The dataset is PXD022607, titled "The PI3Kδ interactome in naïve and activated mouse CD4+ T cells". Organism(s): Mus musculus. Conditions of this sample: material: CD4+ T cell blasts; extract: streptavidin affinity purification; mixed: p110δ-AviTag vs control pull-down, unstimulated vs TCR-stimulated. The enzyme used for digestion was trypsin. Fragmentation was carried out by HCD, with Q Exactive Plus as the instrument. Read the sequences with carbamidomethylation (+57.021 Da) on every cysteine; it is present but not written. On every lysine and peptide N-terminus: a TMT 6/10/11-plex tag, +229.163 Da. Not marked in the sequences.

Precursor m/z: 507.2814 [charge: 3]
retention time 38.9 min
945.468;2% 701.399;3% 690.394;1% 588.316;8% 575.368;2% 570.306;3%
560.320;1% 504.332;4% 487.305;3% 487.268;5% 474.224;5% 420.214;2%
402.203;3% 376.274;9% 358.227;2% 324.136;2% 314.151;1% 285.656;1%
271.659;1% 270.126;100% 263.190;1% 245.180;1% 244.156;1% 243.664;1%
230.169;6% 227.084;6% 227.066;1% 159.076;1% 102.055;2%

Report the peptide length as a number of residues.
Its length is 9 residues.

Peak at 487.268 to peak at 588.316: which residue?
That is a gap of 101.048, so it matches threonine (T) (residue mass 101.048).

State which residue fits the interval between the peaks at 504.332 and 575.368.
Subtraction gives 71.036, which matches the residue mass of alanine (A) (71.037).

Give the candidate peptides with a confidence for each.
QETIEDAQK
Match confidence: confident

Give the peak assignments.
376.274 y1, 588.316 b3, 230.169 tag ion, 487.268 b2, 504.332 y2, 570.306 b3-H2O, 487.305 y2-NH3, 701.399 b4, 358.227 b1, 575.368 y3, 102.055 immonium E, 945.468 b6, 690.394 y4, 560.320 a3, 244.156 y2-NH3(2+)

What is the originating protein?
Caspase-8 (Casp8, O89110), residues 35 to 43.

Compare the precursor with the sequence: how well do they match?
The calculated m/z equals 507.2838; accordingly, the error equals -4.7 ppm.

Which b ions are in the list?
b1, b2, b3, b4 and b6.

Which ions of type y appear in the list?
y1, y2, y3 and y4.